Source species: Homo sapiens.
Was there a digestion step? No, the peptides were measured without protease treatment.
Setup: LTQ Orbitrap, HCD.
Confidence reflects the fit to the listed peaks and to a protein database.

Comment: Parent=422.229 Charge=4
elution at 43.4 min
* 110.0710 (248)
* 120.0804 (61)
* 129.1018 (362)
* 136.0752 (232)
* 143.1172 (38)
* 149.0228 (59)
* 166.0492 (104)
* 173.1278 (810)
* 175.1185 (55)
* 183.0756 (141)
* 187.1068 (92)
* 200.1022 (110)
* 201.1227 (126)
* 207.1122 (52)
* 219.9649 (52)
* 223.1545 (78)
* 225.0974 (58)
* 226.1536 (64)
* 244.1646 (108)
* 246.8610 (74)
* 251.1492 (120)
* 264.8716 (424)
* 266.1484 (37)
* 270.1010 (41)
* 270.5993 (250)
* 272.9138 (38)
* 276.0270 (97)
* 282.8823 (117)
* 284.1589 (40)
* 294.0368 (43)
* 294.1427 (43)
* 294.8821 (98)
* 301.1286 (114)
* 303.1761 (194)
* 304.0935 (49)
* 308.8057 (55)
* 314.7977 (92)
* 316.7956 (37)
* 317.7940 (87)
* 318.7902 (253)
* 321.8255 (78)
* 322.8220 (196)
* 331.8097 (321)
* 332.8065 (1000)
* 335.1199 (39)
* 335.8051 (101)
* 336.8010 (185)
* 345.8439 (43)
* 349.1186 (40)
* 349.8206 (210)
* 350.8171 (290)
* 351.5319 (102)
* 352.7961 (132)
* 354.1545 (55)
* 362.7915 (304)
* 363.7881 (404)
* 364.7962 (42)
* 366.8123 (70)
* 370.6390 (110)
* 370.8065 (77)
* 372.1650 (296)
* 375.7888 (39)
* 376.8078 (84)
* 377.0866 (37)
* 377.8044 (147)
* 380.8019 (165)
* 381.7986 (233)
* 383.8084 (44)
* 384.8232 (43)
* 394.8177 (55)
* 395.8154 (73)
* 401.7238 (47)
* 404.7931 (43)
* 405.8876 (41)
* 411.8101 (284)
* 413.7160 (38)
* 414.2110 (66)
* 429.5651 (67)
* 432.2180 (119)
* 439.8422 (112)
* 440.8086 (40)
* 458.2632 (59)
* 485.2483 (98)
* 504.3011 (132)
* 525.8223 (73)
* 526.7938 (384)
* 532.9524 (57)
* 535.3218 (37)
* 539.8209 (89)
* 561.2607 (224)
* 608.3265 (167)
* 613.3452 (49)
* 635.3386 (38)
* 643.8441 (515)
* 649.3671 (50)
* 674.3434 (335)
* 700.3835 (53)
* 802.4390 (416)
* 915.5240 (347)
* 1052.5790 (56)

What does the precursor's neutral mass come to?
In daltons, 1684.887, from (m/z − 1.00728) × 4.

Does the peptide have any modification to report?
No, there is none to report.

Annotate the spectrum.
175.12,y1 +R
303.18,y2 +Q
432.22,y3 +E
561.26,y4 +E
674.34,y5 +I
802.44,y6 +K
401.72,y6^2
915.52,y7 +L
458.26,y7^2
1052.58,y8 +H
526.79,y8^2
351.53,y8^3
608.33,y9^2 +Y
405.89,y9^3
643.84,y10^2 +A
429.57,y10^3
700.38,y11^2 +I
200.10,b2 +AQ
414.21,y3-18
183.08,b2-17
372.17,internal AYH
485.25,internal IAYH
110.07,Imm-H
136.08,Imm-Y

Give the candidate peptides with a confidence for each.
AQSIAYHLKIEEQR (confidence 0.99)

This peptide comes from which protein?
SPARC-like protein 1 (SPARCL1, Q14515), residues 374 to 387.

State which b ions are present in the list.
b2.